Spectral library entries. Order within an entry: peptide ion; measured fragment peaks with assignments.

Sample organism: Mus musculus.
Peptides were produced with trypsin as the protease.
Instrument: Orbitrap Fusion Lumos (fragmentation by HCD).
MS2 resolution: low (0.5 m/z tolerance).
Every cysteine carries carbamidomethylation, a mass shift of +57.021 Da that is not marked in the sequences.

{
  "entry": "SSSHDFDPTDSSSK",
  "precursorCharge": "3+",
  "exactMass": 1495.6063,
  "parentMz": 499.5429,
  "msms": {"129.20": [27, "y1-H2O"],"130.09": 8,"147.12": [22, "y1"],"171.12": 8,"173.16": 6,"175.15": [18, "b2"],"215.20": 3,"216.18": [5, "y2-H2O"],"225.16": 7,"234.21": [7, "y2"],"244.15": [4, "b3-H2O"],"263.13": 4,"317.32": 15,"352.39": [14, "y7-H2O++"],"361.30": [83, "y7++"],"371.30": 14,"379.81": [14, "b7-H2O++"],"388.75": [22, "b7++"],"408.22": [21, "y4"],"427.93": 24,"450.00": 100,"487.63": [23, "b9++"],"493.78": [95, "precursor-H2O+++"],"514.20": [16, "b5"],"515.24": 13,"523.22": [46, "y5"],"524.24": [11, "y5 iso1"],"528.30": 10,"602.20": 19,"624.27": [37, "y6"],"625.26": [12, "y6 iso1"],"634.21": 18,"642.92": 15,"661.36": [16, "b6"],"703.29": [21, "y7-H2O"],"721.29": [44, "y7"],"722.26": [15, "y7 iso1"],"758.21": 10,"776.24": [67, "b7"],"777.21": [28, "b7 iso1"],"800.32": 2,"818.31": 1,"832.21": 2,"836.30": [2, "y8"],"870.53": 2,"873.36": [2, "b8"],"1098.54": [2, "y10"],"1099.49": [1, "y10 iso1"]}
}
Probability correct: 0.99

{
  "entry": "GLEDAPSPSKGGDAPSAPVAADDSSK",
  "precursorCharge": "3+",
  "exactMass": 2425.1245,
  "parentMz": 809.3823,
  "msms": {"129.18": [8, "y1-H2O"],"130.12": 5,"143.10": [10, "a2"],"171.17": [10, "b2"],"197.23": 6,"204.15": 6,"227.22": 5,"238.11": 6,"244.07": 5,"256.18": 6,"272.21": [14, "a3"],"300.23": [5, "b3"],"355.17": 5,"374.09": 5,"415.18": [7, "b4"],"445.36": [39, "y9++"],"458.24": [12, "a5"],"468.19": [5, "b5-H2O"],"480.91": [6, "y10++"],"486.23": [17, "b5"],"548.92": [5, "b12++"],"559.24": 4,"572.86": [37, "y12++"],"574.12": 8,"613.31": 7,"622.35": [8, "y6"],"662.38": 6,"676.24": [6, "y7-NH3"],"693.34": [11, "y7"],"694.43": 7,"754.10": 11,"769.79": [14, "b17++"],"770.88": 10,"777.80": [13, "y17-H2O++"],"791.41": 11,"797.33": 31,"801.28": 25,"804.30": 26,"889.38": [65, "y9"],"890.39": [31, "y9 iso1"],"933.53": 8,"961.69": 10,"962.54": 16,"971.10": [100, "y21++"],"972.03": 41,"977.47": 8,"1006.69": [12, "y22++"],"1007.69": 13,"1046.66": 11,"1047.55": 10,"1056.35": 8,"1064.17": [14, "y23++"],"1117.51": 6,"1128.70": [8, "y24++"],"1144.50": [19, "y12"],"1145.58": [11, "y12 iso1"],"1146.49": 5,"1147.57": 22,"1211.63": [5, "b13"],"1282.56": [20, "b14"],"1283.61": [14, "b14 iso1"],"1284.60": 5,"1303.70": 9,"1538.77": 4}
}
Probability correct: 0.99

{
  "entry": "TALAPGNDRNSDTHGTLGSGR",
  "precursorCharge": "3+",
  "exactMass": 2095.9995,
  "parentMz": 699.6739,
  "msms": {"140.10": 2,"145.04": [6, "a2"],"157.14": 2,"173.11": [15, "b2"],"175.08": 1,"185.07": 2,"226.17": 1,"239.13": 1,"241.14": 3,"272.15": 1,"286.20": [23, "b3"],"287.20": 4,"329.29": 2,"339.24": 2,"357.21": [8, "b4"],"358.17": [1, "b4 iso1"],"376.26": 2,"392.95": [3, "y8++"],"443.36": [9, "y9++"],"456.30": 1,"489.34": 1,"564.08": 3,"570.07": 1,"575.25": 3,"581.33": [31, "y17+++"],"586.27": 1,"590.36": [2, "y6"],"604.85": [13, "y18+++"],"642.60": [18, "y19+++"],"691.72": 27,"693.93": [12, "precursor-H2O+++"],"696.10": 44,"717.21": 1,"725.89": 1,"756.79": 1,"784.29": 1,"822.54": [4, "y16++"],"862.23": 7,"863.00": 3,"871.08": [100, "y17++"],"872.02": 33,"886.53": 3,"906.59": [29, "y18++"],"907.58": 9,"916.25": 1,"963.15": [18, "y19++"],"963.99": 7,"999.11": 2,"1212.55": [4, "b12"],"1213.61": [2, "b12 iso1"],"1214.61": 1}
}
Probability correct: 0.99

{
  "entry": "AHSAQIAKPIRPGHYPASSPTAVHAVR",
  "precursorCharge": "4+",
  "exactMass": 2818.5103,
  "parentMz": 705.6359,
  "msms": {"129.09": 13,"147.06": 4,"169.04": 3,"175.17": [5, "y1"],"185.09": 3,"192.17": 4,"201.11": 5,"209.06": [21, "b2"],"241.58": [6, "y4++"],"242.23": 5,"275.50": 4,"296.15": [6, "b3"],"312.09": 2,"326.40": 3,"345.14": [3, "y3"],"367.28": [4, "b4"],"368.26": 2,"425.87": [20, "y8++"],"469.42": [5, "y9++"],"472.07": 5,"479.88": 5,"482.20": [8, "y4"],"495.23": [11, "b5"],"543.67": [17, "b15+++ or y16-H2O+++"],"573.08": 7,"596.94": [28, "y12++"],"598.13": 8,"599.21": 11,"599.95": 12,"662.29": [31, "b7-NH3"],"676.69": 31,"697.01": 57,"698.27": 30,"699.13": 30,"699.92": 45,"700.84": 42,"701.63": 100,"702.27": 39,"703.14": 32,"770.29": 10,"814.52": [26, "b15++"],"815.52": 16,"842.31": [16, "y24+++"],"850.29": [27, "y8"],"871.44": [46, "y25+++"],"872.14": 24,"909.53": 6,"919.46": [10, "y9-H2O"],"976.39": [9, "b19-H2O++"],"977.26": 7,"984.51": 7,"985.77": [17, "b19++"],"1000.68": 5,"1001.44": 7,"1006.87": [11, "y19++"],"1007.66": 13,"1008.68": 4,"1025.65": 6,"1120.31": [3, "b22++"],"1123.62": 3,"1168.53": 6,"1170.05": 5,"1192.76": [4, "y12"],"1193.74": 4}
}
Probability correct: 0.99